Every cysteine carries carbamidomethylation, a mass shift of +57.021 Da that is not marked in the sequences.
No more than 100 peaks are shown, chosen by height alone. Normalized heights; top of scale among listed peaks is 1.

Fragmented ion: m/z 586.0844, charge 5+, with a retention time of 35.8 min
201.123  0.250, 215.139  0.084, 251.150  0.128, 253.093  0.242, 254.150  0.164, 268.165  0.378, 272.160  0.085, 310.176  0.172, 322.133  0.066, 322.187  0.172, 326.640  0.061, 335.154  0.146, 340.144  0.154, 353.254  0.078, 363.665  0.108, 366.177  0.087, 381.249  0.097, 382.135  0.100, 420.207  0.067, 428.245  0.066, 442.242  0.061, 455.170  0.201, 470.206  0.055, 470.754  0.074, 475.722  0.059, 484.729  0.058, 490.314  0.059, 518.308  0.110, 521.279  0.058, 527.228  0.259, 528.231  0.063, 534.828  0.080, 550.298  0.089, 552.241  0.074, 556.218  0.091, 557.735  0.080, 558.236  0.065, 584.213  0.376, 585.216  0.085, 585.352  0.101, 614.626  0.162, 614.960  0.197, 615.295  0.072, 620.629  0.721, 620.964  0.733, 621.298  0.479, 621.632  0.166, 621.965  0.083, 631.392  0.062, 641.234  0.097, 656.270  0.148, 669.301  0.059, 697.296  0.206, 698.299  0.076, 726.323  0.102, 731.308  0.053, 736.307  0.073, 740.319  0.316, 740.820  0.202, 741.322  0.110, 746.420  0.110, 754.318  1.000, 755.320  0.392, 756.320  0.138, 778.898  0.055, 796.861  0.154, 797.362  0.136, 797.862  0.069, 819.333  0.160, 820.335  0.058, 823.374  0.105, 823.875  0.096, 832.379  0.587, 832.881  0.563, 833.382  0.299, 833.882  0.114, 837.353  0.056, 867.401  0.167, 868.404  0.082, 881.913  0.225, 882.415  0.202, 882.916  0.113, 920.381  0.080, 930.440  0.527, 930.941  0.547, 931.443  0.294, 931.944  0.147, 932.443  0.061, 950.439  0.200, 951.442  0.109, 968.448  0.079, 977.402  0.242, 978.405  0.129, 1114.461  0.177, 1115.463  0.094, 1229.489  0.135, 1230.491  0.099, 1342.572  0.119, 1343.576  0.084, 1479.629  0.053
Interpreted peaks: [(754.318, "b(7)"), (620.964, "y(16) 3+ isotope"), (620.629, "y(16) 3+"), (832.379, "y(14) 2+"), (832.881, "y(14) 2+ isotope"), (930.941, "y(16) 2+ isotope"), (930.440, "y(16) 2+"), (621.298, "y(16) 3+ 2nd isotope"), (755.320, "b(7) isotope"), (268.165, "int(PVA)"), (584.213, "b(5)"), (740.319, "y(12) 2+"), (833.382, "y(14) 2+ 2nd isotope"), (931.443, "y(16) 2+ 2nd isotope"), (527.228, "y(4)"), (201.123, "int(TV)"), (253.093, "int(HD)"), (977.402, "y(8)"), (881.913, "y(15) 2+"), (697.296, "b(6)"), (882.415, "y(15) 2+ isotope"), (740.820, "y(12) 2+ isotope"), (455.170, "b(4)"), (950.439, "b(9)-H2O"), (1114.461, "y(9)"), (310.176, "y(2)"), (322.187, "int(ALH)"), (867.401, "b(8)"), (621.632, "y(16) 3+ 3rd isotope"), (254.150, "int(GIT-H2O)"), (819.333, "y(6)"), (340.144, "b(3)"), (796.861, "y(13) 2+"), (656.270, "y(5)"), (931.944, "y(16) 2+ 3rd isotope"), (756.320, "b(7) 2nd isotope"), (797.362, "y(13) 2+ isotope"), (1229.489, "y(10)"), (978.405, "y(8) isotope"), (251.150, "int(LH)"), (1342.572, "y(11)"), (833.882, "y(14) 2+ 3rd isotope"), (882.916, "y(15) 2+ 2nd isotope"), (518.308, "int(PVALH)"), (741.322, "y(12) 2+ 2nd isotope"), (951.442, "b(9)-H2O isotope"), (823.374, "y(14)-H2O 2+"), (726.323, "a(7)"), (382.135, "int(HDE)"), (1230.491, "y(10) isotope"), (381.249, "int(PVAL)"), (823.875, "y(14)-H2O 2+ isotope"), (1115.463, "y(9) isotope"), (556.218, "a(5)"), (366.177, "int(HLD)"), (585.216, "b(5) isotope"), (272.160, "int(GIT)"), (1343.576, "y(11) isotope"), (215.139, "int(IT)"), (868.404, "b(8) isotope"), (920.381, "y(7)"), (557.735, "y(9) 2+"), (968.448, "b(9)"), (698.299, "b(6) isotope"), (736.307, "b(7)-H2O"), (797.862, "y(13) 2+ 2nd isotope"), (322.133, "b(3)-H2O"), (558.236, "y(9) 2+ isotope"), (528.231, "y(4) isotope"), (631.392, "int(PVALHL)"), (669.301, "a(6)"), (475.722, "b(9)-H2O 2+"), (820.335, "y(6) isotope"), (484.729, "b(9) 2+"), (470.206, "y(3)"), (1479.629, "y(12)"), (731.308, "y(12)-H2O 2+")]
Possible peptides: {"AMHDELGITVPVALHLDHGTYEGCYK": 0.99}
PTMs: only the fixed ones
Formula: C129H196N34O40S2
Error: +2.3 ppm
Backbone bonds with an ion: 22 of 25
Protein: Fructose-1,6-bisphosphate aldolase, class II (fba, C7G5D8)
Precursor neutral mass: 2925.386 Da

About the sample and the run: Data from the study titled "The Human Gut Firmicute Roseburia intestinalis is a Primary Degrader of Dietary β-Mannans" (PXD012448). Source species: Roseburia intestinalis L1-82. Experimental condition: strain: L1-82; genome: PRJNA30005; medium: YCFA with 0.5% glucose; time: mid-exponential phase. For digestion, trypsin was used. Setup: Q Exactive, HCD.